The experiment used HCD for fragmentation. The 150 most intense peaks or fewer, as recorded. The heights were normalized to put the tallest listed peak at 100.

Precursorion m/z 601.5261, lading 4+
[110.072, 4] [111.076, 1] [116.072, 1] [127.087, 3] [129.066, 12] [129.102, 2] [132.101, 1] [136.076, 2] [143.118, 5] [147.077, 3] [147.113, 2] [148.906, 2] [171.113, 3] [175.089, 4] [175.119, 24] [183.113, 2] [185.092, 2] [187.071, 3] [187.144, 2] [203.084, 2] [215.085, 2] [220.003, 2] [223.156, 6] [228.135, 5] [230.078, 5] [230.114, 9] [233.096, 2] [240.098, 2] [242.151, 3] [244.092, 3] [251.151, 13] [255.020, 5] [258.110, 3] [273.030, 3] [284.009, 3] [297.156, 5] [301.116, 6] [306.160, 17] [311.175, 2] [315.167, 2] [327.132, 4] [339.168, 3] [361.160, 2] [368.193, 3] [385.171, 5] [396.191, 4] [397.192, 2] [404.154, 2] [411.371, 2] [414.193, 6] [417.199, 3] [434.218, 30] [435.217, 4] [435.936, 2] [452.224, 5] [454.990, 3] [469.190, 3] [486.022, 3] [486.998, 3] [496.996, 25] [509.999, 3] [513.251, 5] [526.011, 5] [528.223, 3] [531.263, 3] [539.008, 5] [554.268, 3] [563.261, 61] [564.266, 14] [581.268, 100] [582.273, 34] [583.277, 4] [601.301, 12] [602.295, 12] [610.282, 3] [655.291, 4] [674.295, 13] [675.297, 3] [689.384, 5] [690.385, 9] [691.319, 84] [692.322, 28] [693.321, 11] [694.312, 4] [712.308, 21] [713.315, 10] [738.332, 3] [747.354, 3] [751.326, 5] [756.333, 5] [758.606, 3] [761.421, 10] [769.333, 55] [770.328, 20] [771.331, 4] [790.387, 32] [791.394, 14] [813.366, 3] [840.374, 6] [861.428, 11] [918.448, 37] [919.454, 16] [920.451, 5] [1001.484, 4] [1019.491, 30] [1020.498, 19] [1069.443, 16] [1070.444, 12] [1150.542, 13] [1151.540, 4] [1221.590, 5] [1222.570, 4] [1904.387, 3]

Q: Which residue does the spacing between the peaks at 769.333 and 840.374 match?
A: Gap 71.041: alanine (A), residue mass 71.037.

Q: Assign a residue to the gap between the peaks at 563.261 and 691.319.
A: The gap equals 128.058 and corresponds to glutamine (Q), which has a residue mass of 128.059.

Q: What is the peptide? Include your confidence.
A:
* HIGSGEMGAGDGLAMTGAVQEQMR (confidence 0.99)

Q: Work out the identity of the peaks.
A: immonium H at 110.072, int(GA) at 129.066, int(IG-CO) at 143.118, int(IG) at 171.113, int(AM-CO) at 175.089, y1 at 175.119, int(GE) at 187.071, int(AM) at 203.084, int(MT-H2O) at 215.085, a2 at 223.156, int(VQ) at 228.135, int(GDG) at 230.078, int(TGA) at 230.114, int(MT) at 233.096, int(QE-H2O) at 240.098, int(GLA) at 242.151, int(AGD) at 244.092, b2 at 251.151, int(QE) at 258.110, int(GAGD) at 301.116, y2 at 306.160, int(IGSG) at 315.167, b8^2 at 385.171, y3 at 434.218, y3 13C at 435.217, b5 at 452.224, y4 at 563.261, y4 13C at 564.266, b6 at 581.268, b6 13C at 582.273, b6 13C2 at 583.277, y5-NH3 at 674.295, y5-NH3 13C at 675.297, y5 at 691.319, y5 13C at 692.322, y5 13C2 at 693.321, b7 at 712.308, b7 13C at 713.315, b8-H2O at 751.326, b8 at 769.333, y6 at 790.387, y6 13C at 791.394, b9 at 840.374, y7 at 861.428, y8 at 918.448, y8 13C at 919.454, y8 13C2 at 920.451, y9-H2O at 1001.484, y9 at 1019.491, y9 13C at 1020.498, b12 at 1069.443, b12 13C at 1070.444, y10 at 1150.542, y10 13C at 1151.540, y11 at 1221.590

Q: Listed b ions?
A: b2, b5, b6, b7, b8, b9 and b12.

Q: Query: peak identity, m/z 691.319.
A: mz=691.319; ion=y5; description=the last 5 residues (QEQMR), charge 1+

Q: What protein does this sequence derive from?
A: CDC42 small effector protein 1 (CDC42SE1, Q9NRR8), residues 41 to 64.